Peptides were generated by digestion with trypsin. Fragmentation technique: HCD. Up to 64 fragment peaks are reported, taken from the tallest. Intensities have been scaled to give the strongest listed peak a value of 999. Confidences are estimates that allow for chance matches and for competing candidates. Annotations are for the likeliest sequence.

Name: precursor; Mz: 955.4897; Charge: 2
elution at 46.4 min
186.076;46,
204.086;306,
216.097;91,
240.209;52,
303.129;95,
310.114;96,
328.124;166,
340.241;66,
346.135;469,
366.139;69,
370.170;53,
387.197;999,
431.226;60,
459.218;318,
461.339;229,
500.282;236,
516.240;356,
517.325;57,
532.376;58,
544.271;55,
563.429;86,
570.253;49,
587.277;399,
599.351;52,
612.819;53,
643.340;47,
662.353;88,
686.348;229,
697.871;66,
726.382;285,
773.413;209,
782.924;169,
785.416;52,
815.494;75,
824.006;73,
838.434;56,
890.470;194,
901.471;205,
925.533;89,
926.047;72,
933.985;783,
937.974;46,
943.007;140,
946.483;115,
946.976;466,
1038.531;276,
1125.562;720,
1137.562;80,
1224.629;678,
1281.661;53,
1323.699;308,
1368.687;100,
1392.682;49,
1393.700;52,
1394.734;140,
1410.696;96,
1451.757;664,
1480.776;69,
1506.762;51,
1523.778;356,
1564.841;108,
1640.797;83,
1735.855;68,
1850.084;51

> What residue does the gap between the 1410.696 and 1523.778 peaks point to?
Between the peaks lies a gap of 113.082, matching leucine or isoleucine (L/I), for which the residue mass is 113.084.

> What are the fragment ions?
y3 +PDR: 387.197
y4 +I: 500.282
y5 +V: 599.351
y7 +SS: 773.413
y8 +Q: 901.471
y9 +H: 1038.531
y10 +S: 1125.562
y11 +V: 1224.629
y11++: 612.819
y12 +V: 1323.699
y12++: 662.353
y13 +A: 1394.734
y13++: 697.871
y14 +G: 1451.757
y14++: 726.382
y15 +I: 1564.841
y15++: 782.924
y17++ +SQ: 890.470
b3 +[Carbamyl]-SSQ: 346.135
b4 +I: 459.218
b5 +G: 516.240
b6 +A: 587.277
b7 +V: 686.348
b8 +V: 785.416
b11 +SHQ: 1137.562
b14 +SSV: 1410.696
b15 +I: 1523.778
b17 +PD: 1735.855
y3-NH3: 370.170
y16-NH3++: 838.434
b3-H2O: 328.124
b6-NH3: 570.253
b14-H2O: 1392.682
b15-NH3: 1506.762
a4: 431.226
precursor-H2O++: 946.483
precursor-NH3++: 946.976
int. SQ: 216.097
int. QSS: 303.129

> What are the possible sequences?
1. [Carbamyl]-SSQIGAVVSHQSSVIPDR (near certain, 99%)

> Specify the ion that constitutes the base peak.
Ion: y3. m/z: 387.197. Corresponds to the last 3 residues (PDR), charge 1+.

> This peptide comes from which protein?
Pyridoxine-5'-phosphate oxidase (PNPO, Q9NVS9), residues 164 to 181.